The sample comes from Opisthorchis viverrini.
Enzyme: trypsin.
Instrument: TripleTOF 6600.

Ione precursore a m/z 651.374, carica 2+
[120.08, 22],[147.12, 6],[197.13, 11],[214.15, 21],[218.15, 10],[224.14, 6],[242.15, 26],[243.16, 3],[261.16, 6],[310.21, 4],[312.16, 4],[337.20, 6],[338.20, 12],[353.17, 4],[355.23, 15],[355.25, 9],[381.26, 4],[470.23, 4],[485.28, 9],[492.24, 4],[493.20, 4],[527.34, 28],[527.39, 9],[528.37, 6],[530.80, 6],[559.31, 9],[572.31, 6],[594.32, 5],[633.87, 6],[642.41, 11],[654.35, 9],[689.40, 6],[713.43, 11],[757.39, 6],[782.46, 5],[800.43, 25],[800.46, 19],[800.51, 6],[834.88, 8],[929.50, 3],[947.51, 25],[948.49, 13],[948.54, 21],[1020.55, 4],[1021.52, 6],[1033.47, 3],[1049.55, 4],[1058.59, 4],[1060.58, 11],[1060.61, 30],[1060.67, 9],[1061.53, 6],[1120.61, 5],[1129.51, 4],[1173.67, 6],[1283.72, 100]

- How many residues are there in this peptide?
  Peptide length = 12 residues.

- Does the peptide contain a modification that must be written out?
  No modifications to list.

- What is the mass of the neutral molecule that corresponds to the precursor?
  1300.733 Da = 2 × (m/z − 1.00728).

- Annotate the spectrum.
  120.08 F immonium | 214.15 a2 | 218.15 y2 | 224.14 b2-18 | 242.15 b2 | 310.21 internal PVL | 338.20 b3-17 | 355.23 b3 | 485.28 b4-17 | 527.34 y5 | 530.80 y10^2 | 572.31 b5-17 | 713.43 y7 | 757.39 b7-18 | 800.46 y8 | 929.50 y9-18 | 947.51 y9 | 1060.61 y10 | 1173.67 y11

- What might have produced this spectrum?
  QLLFSADPVLAK - 0.99

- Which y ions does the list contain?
  y2, y5, y7, y8, y9, y10 and y11.